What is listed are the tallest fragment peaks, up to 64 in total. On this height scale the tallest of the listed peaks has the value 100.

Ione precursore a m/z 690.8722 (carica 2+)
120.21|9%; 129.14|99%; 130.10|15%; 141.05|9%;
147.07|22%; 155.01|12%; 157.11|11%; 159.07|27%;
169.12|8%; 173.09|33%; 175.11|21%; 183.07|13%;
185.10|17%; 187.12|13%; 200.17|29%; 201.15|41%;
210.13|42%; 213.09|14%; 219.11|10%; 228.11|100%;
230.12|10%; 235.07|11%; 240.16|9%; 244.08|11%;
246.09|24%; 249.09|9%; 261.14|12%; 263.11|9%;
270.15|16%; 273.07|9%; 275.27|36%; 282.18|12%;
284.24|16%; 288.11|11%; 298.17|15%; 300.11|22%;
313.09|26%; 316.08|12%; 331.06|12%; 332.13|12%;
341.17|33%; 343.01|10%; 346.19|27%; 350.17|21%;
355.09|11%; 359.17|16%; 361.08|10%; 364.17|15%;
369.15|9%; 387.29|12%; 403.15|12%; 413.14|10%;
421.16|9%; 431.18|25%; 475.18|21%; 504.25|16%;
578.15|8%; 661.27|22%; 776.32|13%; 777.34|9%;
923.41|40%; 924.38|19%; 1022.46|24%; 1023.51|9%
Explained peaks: 147.07 -> y1+ +K, 275.27 -> y2+ +K, 346.19 -> y3+ +A, 475.18 -> y4+ +E, 661.27 -> y6+ +SV, 776.32 -> y7+ +D, 923.41 -> y8+ +F, 1022.46 -> y9+ +V, 159.07 -> b2+ +AS, 246.09 -> b3+ +S, 359.17 -> b4+ +L, 129.14 -> y1-H2O+, 141.05 -> b2-H2O+, 228.11 -> b3-H2O+, 341.17 -> b4-H2O+, 331.06 -> a4+ or y6++, 924.38 -> y8+ isotope, 1023.51 -> y9+ isotope
Best candidate: ASSLVFDSVEAKK 99%
PTMs: none; Calculated mass: 1379.7296 Da; Mass error: +0.1 ppm; Intensity explained: 44%; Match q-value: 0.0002; Protein's organism: Escherichia coli

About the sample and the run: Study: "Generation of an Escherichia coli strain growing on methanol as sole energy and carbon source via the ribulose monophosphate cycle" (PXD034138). organism=Escherichia coli. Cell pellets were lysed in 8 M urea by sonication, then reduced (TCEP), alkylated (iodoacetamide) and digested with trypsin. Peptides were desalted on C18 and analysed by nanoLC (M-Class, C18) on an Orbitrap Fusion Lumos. Proteins were digested with trypsin. The instrument was Orbitrap Fusion Lumos. MS2 resolution: low (0.5 m/z tolerance).